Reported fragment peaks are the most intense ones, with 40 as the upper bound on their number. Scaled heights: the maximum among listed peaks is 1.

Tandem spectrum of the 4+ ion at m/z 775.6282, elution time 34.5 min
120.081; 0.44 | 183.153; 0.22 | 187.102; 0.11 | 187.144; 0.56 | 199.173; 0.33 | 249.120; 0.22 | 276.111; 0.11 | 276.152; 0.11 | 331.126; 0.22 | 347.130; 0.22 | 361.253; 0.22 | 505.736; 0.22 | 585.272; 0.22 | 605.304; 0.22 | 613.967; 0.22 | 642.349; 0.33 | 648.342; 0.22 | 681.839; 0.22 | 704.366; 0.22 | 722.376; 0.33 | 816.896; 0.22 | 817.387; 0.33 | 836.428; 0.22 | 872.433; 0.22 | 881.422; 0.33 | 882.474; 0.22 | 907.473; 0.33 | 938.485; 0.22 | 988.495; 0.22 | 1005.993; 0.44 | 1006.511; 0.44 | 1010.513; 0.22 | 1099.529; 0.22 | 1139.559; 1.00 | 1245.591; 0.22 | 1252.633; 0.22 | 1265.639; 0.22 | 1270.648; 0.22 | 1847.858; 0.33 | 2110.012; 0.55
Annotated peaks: 605.304 y5 | 938.485 y8 | 1245.591 y10 | 816.896 y14^2+ | 1847.858 y16 | 1010.513 b8 | 1139.559 b9 | 1252.633 b10 | 331.126 internal SQD | 120.081 Imm-F
Putative peptide: KLLESYFEEISQDSGKFC[+57.0215]YGIEDTLK (good)
Explained intensity: 29%
Backbone bonds with an ion: 7 of 25
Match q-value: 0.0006
Measured neutral mass: 3098.484 Da
Order taken from the database: K1-E8, S11-Q12, D13-K16, F17-C18, Y19-I21, E22-K26

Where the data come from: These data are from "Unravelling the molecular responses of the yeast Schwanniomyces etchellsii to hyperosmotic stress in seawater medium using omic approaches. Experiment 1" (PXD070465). Conditions of this sample: organism: Schwanniomyces etchellsii; strain: CECT 11406; material: yeast cells. Protein cleavage by trypsin. Which instrument? TripleTOF 6600+.